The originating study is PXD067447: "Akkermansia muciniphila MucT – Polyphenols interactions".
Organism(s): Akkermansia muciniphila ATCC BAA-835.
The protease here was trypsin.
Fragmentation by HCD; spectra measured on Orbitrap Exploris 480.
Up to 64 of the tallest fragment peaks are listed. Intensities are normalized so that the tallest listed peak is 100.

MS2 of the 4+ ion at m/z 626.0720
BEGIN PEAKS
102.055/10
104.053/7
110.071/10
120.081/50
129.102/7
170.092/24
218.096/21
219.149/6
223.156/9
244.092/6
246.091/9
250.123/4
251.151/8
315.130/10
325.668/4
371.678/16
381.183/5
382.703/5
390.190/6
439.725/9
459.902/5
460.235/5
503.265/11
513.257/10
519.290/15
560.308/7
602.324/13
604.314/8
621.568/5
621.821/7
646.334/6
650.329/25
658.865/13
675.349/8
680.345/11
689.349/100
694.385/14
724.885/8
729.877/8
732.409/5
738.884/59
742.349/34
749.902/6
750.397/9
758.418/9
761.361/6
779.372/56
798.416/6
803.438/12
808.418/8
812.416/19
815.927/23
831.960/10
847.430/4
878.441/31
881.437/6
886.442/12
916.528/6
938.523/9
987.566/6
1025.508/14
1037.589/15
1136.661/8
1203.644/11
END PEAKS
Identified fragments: 519.29 = y4, 650.33 = y5, 325.67 = y5^2, 779.37 = y6, 390.19 = y6^2, 878.44 = y7, 439.73 = y7^2, 1025.51 = y8, 513.26 = y8^2, 847.43 = y14^2, 251.15 = b2, 808.42 = b6, 560.31 = b9^2, 689.35 = b11^2, 459.90 = b11^3, 738.88 = b12^2, 812.42 = b13^2, 761.36 = y6-H2O, 381.18 = y6-H2O^2, 680.35 = b11-H2O^2, 729.88 = b12-H2O^2, 223.16 = a2, 621.57 = parent-H2O^4, 621.82 = parent-NH3^4, 102.06 = imm. E, 104.05 = imm. M, 110.07 = imm. H, 120.08 = imm. F, 460.24 = b11^3 13C
Candidate: HIYRHTPTLEEVFVEMTRKD [fairly confident]
Elemental formula: C111H173N31O33S; Precursor error: +2.2 ppm; Intensity explained: 58%; Backbone bonds with an ion: 9 of 19; Source protein: ABC transporter related (Amuc_0003, B2UL61); Species: Akkermansia muciniphila; Observed mass: 2500.259 Da
Likely also present: SGAPWRLLGVVPMHAMR, 3+, precursor 626.67. Ions: 742.35 = y6, 938.52 = b9, 1037.59 = b10, 1136.66 = b11